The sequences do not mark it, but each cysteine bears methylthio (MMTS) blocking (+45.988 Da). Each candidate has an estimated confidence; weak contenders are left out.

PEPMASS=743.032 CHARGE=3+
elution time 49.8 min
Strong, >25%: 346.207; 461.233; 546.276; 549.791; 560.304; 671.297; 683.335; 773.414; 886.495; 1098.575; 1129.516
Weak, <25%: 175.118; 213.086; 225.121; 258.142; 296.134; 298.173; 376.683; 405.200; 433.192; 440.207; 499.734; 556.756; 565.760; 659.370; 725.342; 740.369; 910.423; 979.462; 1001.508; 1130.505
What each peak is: y3 = 346.207, y4 = 461.233, y5 = 560.304, y6 = 659.370, y7 = 773.414, y8 = 886.495, y10 = 1098.575, y10++ = 549.791, b3 = 296.134, b4 = 433.192, b5 = 546.276, b6 = 683.335, b11 = 1129.516, b13++ = 671.297, y2-NH3 = 258.142, b7-H2O++ = 376.683, b9-H2O = 910.423, a4 = 405.200, PD internal = 213.086
Top hit: SAHHIHSASSNPDINVVDAQK 99%
Mods: none | Chemical formula: C93H147N31O33 | Calculated mass: 2226.0778 Da | Intensity explained: 83% | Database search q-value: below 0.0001 | Measured neutral mass: 2226.074 Da | Stretches of unproven order: S1-H3, S7-N11, P12-D13, A19-K21

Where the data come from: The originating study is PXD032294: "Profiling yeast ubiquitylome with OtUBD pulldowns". The sample comes from Saccharomyces cerevisiae. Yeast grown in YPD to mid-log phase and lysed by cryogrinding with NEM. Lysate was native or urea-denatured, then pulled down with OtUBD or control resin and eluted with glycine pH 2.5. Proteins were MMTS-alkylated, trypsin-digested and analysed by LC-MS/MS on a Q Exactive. Peptides were generated by digestion with trypsin. Recorded on Q Exactive.